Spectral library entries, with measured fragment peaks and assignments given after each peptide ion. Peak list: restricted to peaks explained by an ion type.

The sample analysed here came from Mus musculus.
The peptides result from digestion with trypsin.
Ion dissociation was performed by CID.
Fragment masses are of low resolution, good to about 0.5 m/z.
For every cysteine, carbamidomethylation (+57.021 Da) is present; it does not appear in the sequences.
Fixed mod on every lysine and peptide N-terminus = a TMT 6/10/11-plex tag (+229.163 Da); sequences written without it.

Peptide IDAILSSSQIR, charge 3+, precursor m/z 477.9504
-----
- 175.12	57 y1
- 288.22	219 y2
- 339.31	232 y6(2+)
- 378.36	629 b5(2+)
- 395.88	341 y7(2+)
- 416.25	105 y3
- 421.88	455 b6(2+)
- 456.32	481 b7-H2O(2+)
- 471.97	999 precursor-H2O(3+)
- 499.84	204 b8-H2O(2+)
- 503.17	232 y4
- 508.80	57 b8(2+)
- 529.15	82 b3
- 572.87	201 b9(2+)
- 590.23	250 y5
- 629.42	231 b10(2+)
- 642.30	519 b4
- 643.34	82 b4 iso1
- 677.25	408 y6
- 678.27	81 y6 iso1
- 755.35	189 b5
- 790.28	65 y7
-----
Certainty: 99%

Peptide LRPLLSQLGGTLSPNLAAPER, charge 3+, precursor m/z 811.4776
-----
- 472.14	113 y4
- 519.21	126 b7(2+)
- 543.18	156 y5
- 575.91	279 b8(2+) or y11-H2O(2+)
- 632.68	123 b10(2+) or y13-H2O(2+)
- 674.29	94 b11-H2O(2+)
- 683.60	575 b11(2+)
- 740.26	257 b12(2+)
- 783.65	999 b13(2+)
- 867.17	415 y8
- 889.23	117 b15(2+)
- 945.55	94 b16(2+)
- 954.22	336 y9
- 955.28	245 y9 iso1
- 980.97	160 b17(2+)
- 1016.96	322 b18(2+)
- 1037.36	97 b7
- 1067.30	138 y10
- 1129.91	105 b20(2+)
- 1282.44	115 y13
-----
Certainty: 99%

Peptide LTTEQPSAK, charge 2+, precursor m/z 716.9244
-----
- 315.23	83 a1
- 343.19	178 b1
- 376.19	147 y1
- 444.22	100 b2
- 447.23	84 y2
- 534.21	56 y3
- 545.15	144 b3
- 631.25	999 y4
- 632.16	91 y4 iso1
- 656.30	50 b4-H2O
- 674.24	527 b4
- 675.13	57 b4 iso1
- 707.82	702 precursor-H2O(2+)
- 759.40	298 y5
- 774.37	86 a5
- 802.35	810 b5
- 888.31	125 y6
- 986.40	50 b7
- 989.47	246 y7
- 1057.37	104 b8
- 1090.41	411 y8
- 1091.44	61 y8 iso1
-----
Certainty: 99%